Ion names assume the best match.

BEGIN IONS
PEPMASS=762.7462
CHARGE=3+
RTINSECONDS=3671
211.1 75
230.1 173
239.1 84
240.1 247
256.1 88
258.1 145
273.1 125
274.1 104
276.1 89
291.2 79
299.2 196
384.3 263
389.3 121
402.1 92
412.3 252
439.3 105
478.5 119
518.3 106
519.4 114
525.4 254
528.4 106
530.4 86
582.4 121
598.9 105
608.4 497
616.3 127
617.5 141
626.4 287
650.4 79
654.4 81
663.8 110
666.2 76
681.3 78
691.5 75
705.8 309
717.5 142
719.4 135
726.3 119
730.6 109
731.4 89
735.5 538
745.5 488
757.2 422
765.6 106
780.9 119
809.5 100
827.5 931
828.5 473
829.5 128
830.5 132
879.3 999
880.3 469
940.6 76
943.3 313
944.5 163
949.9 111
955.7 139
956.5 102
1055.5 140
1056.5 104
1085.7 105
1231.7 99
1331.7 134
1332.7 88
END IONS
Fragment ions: 276.1 -> y2 | 389.3 -> y3 | 518.3 -> y4 | 617.5 -> y5 | 955.7 -> y8 | 478.5 -> y8^2+ | 1231.7 -> y10 | 616.3 -> y10^2+ | 780.9 -> y13^2+ | 830.5 -> y14^2+ | 879.3 -> y15^2+ | 943.3 -> y16^2+ | 705.8 -> y18^3+ | 402.1 -> b4 | 530.4 -> b5 | 726.3 -> b7 | 940.6 -> b9 | 1055.5 -> b10 | 528.4 -> b10^2+ | 1331.7 -> b12 | 949.9 -> b17^2+ | 256.1 -> b3-H2O | 384.3 -> b4-H2O | 519.4 -> b10-H2O^2+ | 730.6 -> y12^2+ or b13^2+ | 809.5 -> b8-H2O or y7-H2O | 827.5 -> y7 or b8 | 956.5 -> y8 isotope | 1056.5 -> b10 isotope | 1332.7 -> b12 isotope
First choice: GDTQKPVTLDFEKPLVELEK
Posterior probability: 99%
Modified residues: none; Chemical formula: C103H168N24O34; Calculated mass: 2285.2155 Da; Mass error: +0.6 ppm; Share of listed intensity explained: 46%; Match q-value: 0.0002; Residues the ladder does not order: G1-D2, T3-Q4, T8-L9, F11-E12, K13-L15, E19-K20

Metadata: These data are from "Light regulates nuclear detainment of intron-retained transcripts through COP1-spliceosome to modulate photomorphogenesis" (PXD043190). Sample species: Arabidopsis thaliana. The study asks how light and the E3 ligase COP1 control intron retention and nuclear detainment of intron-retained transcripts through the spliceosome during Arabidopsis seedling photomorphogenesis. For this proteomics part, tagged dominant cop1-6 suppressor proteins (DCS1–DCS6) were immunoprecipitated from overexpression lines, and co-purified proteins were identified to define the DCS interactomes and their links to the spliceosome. The sample: genotype: DCS6 overexpression (YFP tag); treatment: immunoprecipitation bait DCS6 (YFP tag). Proteolysis: trypsin. Measured on Orbitrap Fusion (HCD). The fragment scans are low resolution (about ±0.5 m/z).